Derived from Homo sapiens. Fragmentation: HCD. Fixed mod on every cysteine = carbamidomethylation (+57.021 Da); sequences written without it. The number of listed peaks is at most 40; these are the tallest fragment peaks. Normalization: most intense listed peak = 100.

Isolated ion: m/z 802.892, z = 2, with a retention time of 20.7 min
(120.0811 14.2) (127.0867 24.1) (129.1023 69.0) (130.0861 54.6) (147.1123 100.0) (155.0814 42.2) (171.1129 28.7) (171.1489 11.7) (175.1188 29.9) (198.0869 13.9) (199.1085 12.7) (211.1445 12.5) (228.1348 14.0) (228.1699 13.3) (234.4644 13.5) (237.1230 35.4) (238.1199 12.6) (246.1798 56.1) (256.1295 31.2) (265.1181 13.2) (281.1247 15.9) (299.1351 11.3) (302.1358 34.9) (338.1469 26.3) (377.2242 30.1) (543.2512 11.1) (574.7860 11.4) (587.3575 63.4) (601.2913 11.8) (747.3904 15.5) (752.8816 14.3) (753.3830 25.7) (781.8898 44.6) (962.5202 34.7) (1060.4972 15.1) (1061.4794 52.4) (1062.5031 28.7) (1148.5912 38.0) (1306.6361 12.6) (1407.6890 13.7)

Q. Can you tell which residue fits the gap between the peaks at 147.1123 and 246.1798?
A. gap=99.0675; residue=valine (V); residue mass=99.0684

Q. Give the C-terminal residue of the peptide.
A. Residue: lysine (K).

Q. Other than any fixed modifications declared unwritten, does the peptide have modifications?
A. Yes, report carbamylation on the N-terminus.

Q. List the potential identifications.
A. (carb)-GPTGTGESKCPLMVK
Posterior probability: 99%

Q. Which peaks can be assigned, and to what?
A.
129.1023	y1-H2O
130.0861	y1-NH3
147.1123	y1
171.1129	internal PT-CO
198.0869	b2
199.1085	internal PT
211.1445	internal PL
228.1699	y2-H2O
238.1199	internal PTG-H2O
246.1798	y2
256.1295	internal PTG
281.1247	b3-H2O
299.1351	b3
338.1469	b4-H2O
377.2242	y3
574.7860	y10 2+
587.3575	y5
747.3904	y6
752.8816	y14 2+
753.3830	y14 2+ isotope
962.5202	y8
1148.5912	y10
1306.6361	y12
1407.6890	y13

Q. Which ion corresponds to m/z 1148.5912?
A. m/z 1148.5912 is y10: the last 10 residues (GESKCPLMVK), charge 1+.

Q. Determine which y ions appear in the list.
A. y1, y2, y3, y5, y6, y8, y10, y12, y13 and y14.